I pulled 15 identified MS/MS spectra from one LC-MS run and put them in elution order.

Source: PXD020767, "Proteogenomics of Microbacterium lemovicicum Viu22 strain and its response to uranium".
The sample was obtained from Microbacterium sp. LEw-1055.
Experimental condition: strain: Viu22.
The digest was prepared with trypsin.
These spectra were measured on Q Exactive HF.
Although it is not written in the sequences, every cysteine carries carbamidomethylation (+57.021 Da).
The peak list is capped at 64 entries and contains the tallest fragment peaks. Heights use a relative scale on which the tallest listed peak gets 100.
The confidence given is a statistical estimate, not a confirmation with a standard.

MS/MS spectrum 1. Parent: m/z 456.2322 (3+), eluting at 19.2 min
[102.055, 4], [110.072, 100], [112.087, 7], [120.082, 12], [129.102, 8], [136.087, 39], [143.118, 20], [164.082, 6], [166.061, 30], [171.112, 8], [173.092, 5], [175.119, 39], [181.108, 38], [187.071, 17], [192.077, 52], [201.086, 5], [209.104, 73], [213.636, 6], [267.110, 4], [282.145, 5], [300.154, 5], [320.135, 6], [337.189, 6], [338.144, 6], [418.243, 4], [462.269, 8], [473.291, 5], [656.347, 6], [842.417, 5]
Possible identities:
* AHEGLADAEAARR | 90%
Matched peaks:
y1: 175.119
y4: 473.291
y6²⁺: 337.189
b2: 209.104
b3: 338.144
y6-NH3: 656.347
y8-NH3: 842.417
b3-H2O: 320.135
a2: 181.108
int. GL-CO: 143.118
int. GL: 171.112
int. AE-CO: 173.092
int. EG: 187.071
int. AE: 201.086
int. EGL-H2O: 282.145
int. EGL: 300.154
Imm-E: 102.055
Imm-H: 110.072
Imm-R-NH3: 112.087

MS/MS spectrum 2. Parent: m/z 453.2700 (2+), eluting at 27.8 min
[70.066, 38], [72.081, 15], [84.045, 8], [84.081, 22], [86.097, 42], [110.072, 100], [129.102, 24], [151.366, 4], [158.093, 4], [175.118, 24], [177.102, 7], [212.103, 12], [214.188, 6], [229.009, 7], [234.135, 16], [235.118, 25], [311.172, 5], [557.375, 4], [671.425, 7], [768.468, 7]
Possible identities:
* HPNVVALR | 99%
Matched peaks:
y1: 175.118
y5: 557.375
y7: 768.468
b2: 235.118
y1-NH3: 158.093
int. PN: 212.103
int. PNV: 311.172
Imm-P: 70.066
Imm-V: 72.081
Imm-L/I: 86.097
Imm-H: 110.072

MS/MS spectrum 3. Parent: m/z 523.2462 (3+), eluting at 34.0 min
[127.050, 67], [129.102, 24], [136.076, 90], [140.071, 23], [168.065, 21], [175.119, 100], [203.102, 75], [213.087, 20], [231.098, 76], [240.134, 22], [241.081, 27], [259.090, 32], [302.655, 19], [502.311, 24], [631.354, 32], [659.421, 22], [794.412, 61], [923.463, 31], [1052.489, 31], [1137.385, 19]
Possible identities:
* GDITEEEYEQAKR | 99%
Matched peaks:
y1: 175.119
y4: 502.311
y5: 631.354
y6: 794.412
y7: 923.463
y8: 1052.489
int. TE-CO: 203.102
int. TE-H2O: 213.087
int. TE: 231.098
int. EE-H2O: 241.081
int. EE: 259.090
Imm-Y: 136.076

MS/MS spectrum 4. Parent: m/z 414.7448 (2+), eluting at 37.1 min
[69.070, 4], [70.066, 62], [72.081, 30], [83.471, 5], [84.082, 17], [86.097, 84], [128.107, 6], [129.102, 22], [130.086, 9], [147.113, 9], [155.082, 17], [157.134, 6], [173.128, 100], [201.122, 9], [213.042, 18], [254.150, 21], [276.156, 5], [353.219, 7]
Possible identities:
* SIPGVVEK | 90%
Matched peaks:
y1: 147.113
y2: 276.156
b2: 201.122
y1-H2O: 129.102
y1-NH3: 130.086
a2: 173.128
int. PG: 155.082
int. PGV: 254.150
int. PGVV: 353.219
Imm-P: 70.066
Imm-V: 72.081
Imm-K-NH3: 84.082
Imm-L/I: 86.097

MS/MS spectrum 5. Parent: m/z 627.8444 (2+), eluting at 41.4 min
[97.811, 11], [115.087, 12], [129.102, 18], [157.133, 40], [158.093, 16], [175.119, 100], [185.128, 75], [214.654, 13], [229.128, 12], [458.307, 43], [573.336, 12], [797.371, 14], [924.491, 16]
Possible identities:
* LAEPDRDVLAR | 90%
Matched peaks:
y1: 175.119
y4: 458.307
y5: 573.336
b2: 185.128
b7: 797.371
y1-NH3: 158.093
y2-NH3: 229.128
y8-NH3: 924.491
a2: 157.133

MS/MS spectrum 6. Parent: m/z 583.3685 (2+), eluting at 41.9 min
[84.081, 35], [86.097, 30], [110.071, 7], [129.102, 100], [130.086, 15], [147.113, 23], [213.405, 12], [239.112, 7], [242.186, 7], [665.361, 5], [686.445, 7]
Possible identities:
* LKTHIAEILK | 90%
Matched peaks:
y1: 147.113
y6: 686.445
b2: 242.186
y1-H2O: 129.102
y1-NH3: 130.086
Imm-K-NH3: 84.081
Imm-L/I: 86.097
Imm-H: 110.071

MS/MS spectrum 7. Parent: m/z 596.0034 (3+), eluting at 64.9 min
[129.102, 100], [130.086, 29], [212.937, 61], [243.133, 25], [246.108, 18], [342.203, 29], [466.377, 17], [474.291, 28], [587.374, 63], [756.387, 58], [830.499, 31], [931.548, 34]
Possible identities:
* IKENDGVVTGSVIEVVK | 90%
Matched peaks:
y4: 474.291
y5: 587.374
y8: 830.499
y9: 931.548
b7: 756.387
y1-H2O: 129.102
y1-NH3: 130.086
int. IE: 243.133
int. TGS: 246.108
int. VIE: 342.203

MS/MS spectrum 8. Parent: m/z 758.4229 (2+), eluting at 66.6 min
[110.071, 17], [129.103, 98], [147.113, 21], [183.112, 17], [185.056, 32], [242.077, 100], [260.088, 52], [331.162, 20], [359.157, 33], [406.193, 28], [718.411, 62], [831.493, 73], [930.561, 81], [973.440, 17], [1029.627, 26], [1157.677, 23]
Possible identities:
* DSGVQVVIALKDGSK | 99%
Matched peaks:
y1: 147.113
y4: 406.193
y7: 718.411
y8: 831.493
y9: 930.561
y10: 1029.627
b3: 260.088
b4: 359.157
y1-H2O: 129.103
b2-H2O: 185.056
b3-H2O: 242.077
a4: 331.162

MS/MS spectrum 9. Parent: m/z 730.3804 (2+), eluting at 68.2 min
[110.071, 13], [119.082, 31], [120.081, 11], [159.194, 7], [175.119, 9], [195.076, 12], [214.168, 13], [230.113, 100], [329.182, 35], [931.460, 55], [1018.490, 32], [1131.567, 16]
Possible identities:
* TQVLSPASPADFAR | 90%
Matched peaks:
y1: 175.119
y9: 931.460
y10: 1018.490
y11: 1131.567
b2: 230.113
b3: 329.182
Imm-F: 120.081

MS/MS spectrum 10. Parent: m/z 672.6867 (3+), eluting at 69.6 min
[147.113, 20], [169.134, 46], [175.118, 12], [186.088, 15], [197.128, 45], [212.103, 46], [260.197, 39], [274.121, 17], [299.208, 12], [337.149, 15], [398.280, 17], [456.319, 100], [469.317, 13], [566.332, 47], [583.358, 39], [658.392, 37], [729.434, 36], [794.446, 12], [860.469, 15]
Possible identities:
* KGIVANPNCTTMAAMPVLK | 99%
Matched peaks:
y1: 147.113
y2: 260.197
y4: 456.319
y6: 658.392
y7: 729.434
y8: 860.469
b3: 299.208
b4: 398.280
b5: 469.317
b6: 583.358
b8: 794.446
b6-NH3: 566.332
int. PV-CO: 169.134
int. AN: 186.088
int. PV: 197.128
int. NP: 212.103
int. MAA: 274.121

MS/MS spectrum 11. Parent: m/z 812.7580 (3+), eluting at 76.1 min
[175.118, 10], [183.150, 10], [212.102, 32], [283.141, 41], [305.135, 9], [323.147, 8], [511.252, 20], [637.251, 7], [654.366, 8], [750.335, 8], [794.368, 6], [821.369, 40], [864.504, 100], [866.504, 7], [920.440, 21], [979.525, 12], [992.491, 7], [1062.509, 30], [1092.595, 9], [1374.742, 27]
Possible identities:
* HANPCGIAVAAPNALDPIASAHLR | 90%
Matched peaks:
y1: 175.118
y6: 654.366
y8: 864.504
y9: 979.525
y10: 1092.595
y13: 1374.742
b3: 323.147
b6: 637.251
b7: 750.335
b8: 821.369
b9: 920.440
b11: 1062.509
b3-H2O: 305.135
int. NP: 212.102
int. ANP: 283.141
int. PNALD: 511.252

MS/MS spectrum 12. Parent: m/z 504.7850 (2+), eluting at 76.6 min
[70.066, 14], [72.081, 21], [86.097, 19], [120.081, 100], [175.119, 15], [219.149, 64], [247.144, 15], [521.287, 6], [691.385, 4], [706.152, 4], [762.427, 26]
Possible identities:
* FVAGLAGFAR | 90%
Matched peaks:
y1: 175.119
y5: 521.287
y7: 691.385
y8: 762.427
b2: 247.144
a2: 219.149
Imm-V: 72.081
Imm-L/I: 86.097
Imm-F: 120.081

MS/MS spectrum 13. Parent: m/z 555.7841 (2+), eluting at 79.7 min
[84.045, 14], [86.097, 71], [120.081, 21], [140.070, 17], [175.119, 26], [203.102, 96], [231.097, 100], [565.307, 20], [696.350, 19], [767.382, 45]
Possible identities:
* TELAMSVFGR | 99%
Matched peaks:
y1: 175.119
y5: 565.307
y6: 696.350
y7: 767.382
b2: 231.097
a2: 203.102
Imm-E-H2O: 84.045
Imm-L/I: 86.097
Imm-F: 120.081

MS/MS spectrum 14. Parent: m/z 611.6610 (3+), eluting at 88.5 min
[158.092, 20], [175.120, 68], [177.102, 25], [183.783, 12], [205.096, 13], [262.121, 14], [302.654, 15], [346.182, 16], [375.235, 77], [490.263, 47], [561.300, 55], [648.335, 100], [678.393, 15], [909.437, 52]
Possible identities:
* IGAIHSVVFGGFSADSLR | 90%
Matched peaks:
y1: 175.120
y3: 375.235
y4: 490.263
y5: 561.300
y6: 648.335
y9: 909.437
b7: 678.393
y1-NH3: 158.092
int. FG-CO: 177.102
int. FG: 205.096
int. FGG: 262.121

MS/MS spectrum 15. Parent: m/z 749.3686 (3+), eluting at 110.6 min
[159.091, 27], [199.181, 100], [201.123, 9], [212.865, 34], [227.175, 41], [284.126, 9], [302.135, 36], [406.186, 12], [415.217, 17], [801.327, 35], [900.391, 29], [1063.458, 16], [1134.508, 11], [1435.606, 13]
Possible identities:
* LLSDVIGLDWAYVHEEACR | 90%
Matched peaks:
y3: 406.186
y6: 801.327
y7: 900.391
y8: 1063.458
y9: 1134.508
y11: 1435.606
b2: 227.175
a2: 199.181
int. LS: 201.123
int. SDV-H2O: 284.126
int. SDV: 302.135
int. LSDV: 415.217
Imm-W: 159.091